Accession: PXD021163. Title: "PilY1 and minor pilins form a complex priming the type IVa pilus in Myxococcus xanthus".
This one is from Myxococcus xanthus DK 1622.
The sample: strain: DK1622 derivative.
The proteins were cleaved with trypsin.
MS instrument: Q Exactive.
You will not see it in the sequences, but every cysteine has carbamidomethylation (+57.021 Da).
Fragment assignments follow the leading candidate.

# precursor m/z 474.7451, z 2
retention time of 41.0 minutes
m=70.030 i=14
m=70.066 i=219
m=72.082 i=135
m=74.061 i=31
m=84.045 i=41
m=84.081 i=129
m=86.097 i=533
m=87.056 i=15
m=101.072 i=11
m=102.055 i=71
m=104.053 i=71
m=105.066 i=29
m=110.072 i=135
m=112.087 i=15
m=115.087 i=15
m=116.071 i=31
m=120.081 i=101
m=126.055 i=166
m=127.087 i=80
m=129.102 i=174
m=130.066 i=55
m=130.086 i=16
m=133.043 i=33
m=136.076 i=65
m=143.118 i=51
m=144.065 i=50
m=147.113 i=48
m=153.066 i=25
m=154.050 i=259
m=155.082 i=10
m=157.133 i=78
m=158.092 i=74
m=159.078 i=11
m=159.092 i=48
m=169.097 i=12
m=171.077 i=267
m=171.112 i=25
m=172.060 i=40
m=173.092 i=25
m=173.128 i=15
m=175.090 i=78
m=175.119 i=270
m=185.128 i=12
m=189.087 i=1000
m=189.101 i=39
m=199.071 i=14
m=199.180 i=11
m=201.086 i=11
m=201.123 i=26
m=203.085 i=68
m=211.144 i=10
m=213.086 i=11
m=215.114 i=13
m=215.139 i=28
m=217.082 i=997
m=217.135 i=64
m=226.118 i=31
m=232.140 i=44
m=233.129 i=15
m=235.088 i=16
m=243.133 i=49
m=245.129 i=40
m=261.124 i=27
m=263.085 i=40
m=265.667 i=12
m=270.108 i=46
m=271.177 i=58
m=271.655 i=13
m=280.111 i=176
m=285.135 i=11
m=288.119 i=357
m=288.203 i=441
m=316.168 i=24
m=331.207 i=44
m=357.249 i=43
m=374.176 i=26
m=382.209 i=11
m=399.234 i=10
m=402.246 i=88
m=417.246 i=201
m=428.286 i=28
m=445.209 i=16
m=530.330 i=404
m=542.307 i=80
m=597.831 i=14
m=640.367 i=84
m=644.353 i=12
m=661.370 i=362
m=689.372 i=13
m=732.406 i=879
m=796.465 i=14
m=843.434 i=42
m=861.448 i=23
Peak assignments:
175.12  y1+
288.20  y2+
417.25  y3+
530.33  y4+
265.67  y4++
661.37  y5+
732.41  y6+
861.45  y7+
217.08  b2+
288.12  b3+
158.09  y1-NH3+
271.18  y2-NH3+
399.23  y3-H2O+
843.43  y7-H2O+
199.07  b2-H2O+
270.11  b3-H2O+
189.09  a2+
173.09  int. EA-CO
175.09  int. AM-CO
201.09  int. EA
203.09  int. AM
215.14  int. IE-CO
243.13  int. IE
316.17  int. AMI
374.18  int. MIE
445.21  int. EAMI
84.05  imm. E-H2O
86.10  imm. L/I
102.06  imm. E
104.05  imm. M
112.09  imm. R-NH3
Top hit: SEAMIELR
How sure: 99%
Modifications: none
Elemental formula: C39H69N11O14S
Monoisotopic mass: 947.4746 Da
Precursor mass error: +1.1 ppm
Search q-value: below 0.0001
Protein: Ribosomal protein S1 family protein (MXAN_3559, Q1D6H1)
Residues: 100-107
Protein's organism: Myxococcus xanthus
Neutral mass: 947.476 Da